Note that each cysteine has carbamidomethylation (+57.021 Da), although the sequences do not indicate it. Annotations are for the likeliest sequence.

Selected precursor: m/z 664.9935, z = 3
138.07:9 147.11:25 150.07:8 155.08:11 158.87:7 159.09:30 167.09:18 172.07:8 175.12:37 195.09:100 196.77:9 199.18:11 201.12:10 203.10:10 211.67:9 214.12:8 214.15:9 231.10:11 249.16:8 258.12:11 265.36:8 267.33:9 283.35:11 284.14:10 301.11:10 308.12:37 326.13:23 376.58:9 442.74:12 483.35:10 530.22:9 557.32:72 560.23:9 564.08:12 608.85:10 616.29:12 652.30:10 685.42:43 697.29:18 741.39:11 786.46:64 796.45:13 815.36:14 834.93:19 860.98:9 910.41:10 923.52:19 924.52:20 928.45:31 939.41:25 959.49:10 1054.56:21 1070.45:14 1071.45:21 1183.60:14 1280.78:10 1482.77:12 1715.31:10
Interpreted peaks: imm W 159.09, a2 167.09, y1 175.12, b2 195.09, int(PW) 284.14, b3-18 308.12, b3 326.13, y4 557.32, y5 685.42, b7 697.29, y13^2 741.39, y6 786.46, y7 923.52, y7+i 924.52, y16^2 928.45, b9 939.41, y8 1054.56, b10 1070.45, y9 1183.60
Peptide: HGMWGAGLEMHTKPWVR (confidence 99%)
PTMs: none | Molecular formula: C90H133N27O21S2 | Calculated mass: 1991.9611 Da | Mass error: -1.2 ppm | Share of listed intensity explained: 59% | Cleavages seen: 12 of 16

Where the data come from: The sample comes from Dicentrarchus labrax. Liver protein extracted in urea/thiourea/CHAPS, 2-D cleanup, SP3 preparation, Trypsin/LysC digestion; nanoLC on 50 cm C18 EASY-Spray column coupled to Q Exactive, positive DDA top-10 HCD; TOP3 precursor-intensity label-free quantification. Recorded for this sample: material: liver; time: 85 days of feeding. Proteins were digested with trypsin. Instrument: Q Exactive.